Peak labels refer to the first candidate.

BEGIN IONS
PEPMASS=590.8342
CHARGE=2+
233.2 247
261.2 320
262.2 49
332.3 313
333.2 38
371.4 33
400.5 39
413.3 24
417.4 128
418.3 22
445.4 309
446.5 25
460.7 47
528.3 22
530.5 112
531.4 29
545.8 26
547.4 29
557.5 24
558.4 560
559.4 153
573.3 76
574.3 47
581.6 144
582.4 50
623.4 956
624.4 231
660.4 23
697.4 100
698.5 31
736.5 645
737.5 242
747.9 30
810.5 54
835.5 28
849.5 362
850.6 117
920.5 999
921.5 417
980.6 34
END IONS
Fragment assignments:
920.5  y8
623.4  y5
736.5  y6
558.4  b5
921.5  y8 13C
849.5  y7
261.2  b2
332.3  b3
445.4  b4
233.2  a2
737.5  y6 13C
624.4  y5 13C
559.4  b5 13C
581.6  prec-H2O 2+
417.4  a4
850.6  y7 13C
530.5  a5
262.2  y2
446.5  b4 13C
Rank 1: FLALIPYTDK (very strong)
PTMs: none
Chemical formula: C58H89N11O15
Mass error: -0.1 ppm
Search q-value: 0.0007
Observed mass: 1179.654 Da
Order taken from the database: F1-L2, P6-T8, D9-K10

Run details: Protease: trypsin. MS2 resolution: low (0.5 m/z tolerance).